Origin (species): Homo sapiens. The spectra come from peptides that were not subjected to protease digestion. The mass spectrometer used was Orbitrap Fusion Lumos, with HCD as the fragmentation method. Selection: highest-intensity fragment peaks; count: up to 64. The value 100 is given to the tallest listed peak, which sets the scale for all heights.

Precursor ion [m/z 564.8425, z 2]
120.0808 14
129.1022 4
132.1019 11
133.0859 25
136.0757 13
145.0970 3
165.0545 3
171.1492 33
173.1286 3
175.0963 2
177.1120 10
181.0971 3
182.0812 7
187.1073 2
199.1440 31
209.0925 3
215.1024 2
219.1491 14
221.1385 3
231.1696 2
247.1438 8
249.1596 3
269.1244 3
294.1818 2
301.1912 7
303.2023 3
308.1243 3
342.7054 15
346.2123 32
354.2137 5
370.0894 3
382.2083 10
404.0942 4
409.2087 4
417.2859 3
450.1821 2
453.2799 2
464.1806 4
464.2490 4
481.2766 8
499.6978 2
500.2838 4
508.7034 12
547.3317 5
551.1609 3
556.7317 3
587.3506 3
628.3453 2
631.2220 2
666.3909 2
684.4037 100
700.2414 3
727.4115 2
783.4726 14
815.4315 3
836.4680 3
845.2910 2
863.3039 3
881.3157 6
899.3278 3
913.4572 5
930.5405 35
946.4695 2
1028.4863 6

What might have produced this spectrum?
{"VVFVPGNIVGK": "99%"}

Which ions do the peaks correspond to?
684.4037  y7
930.5405  y9
171.1492  a2
346.2123  b3
199.1440  b2
342.7054  y7++
120.0808  imm(F)
219.1491  int(VF-CO)
783.4726  y8
382.2083  int(PGNI)
481.2766  int(PGNIV)
247.1438  int(VF)
129.1022  y1-H2O
269.1244  int(PGN)
303.2023  y3
587.3506  y6
294.1818  y6++
187.1073  y2-NH3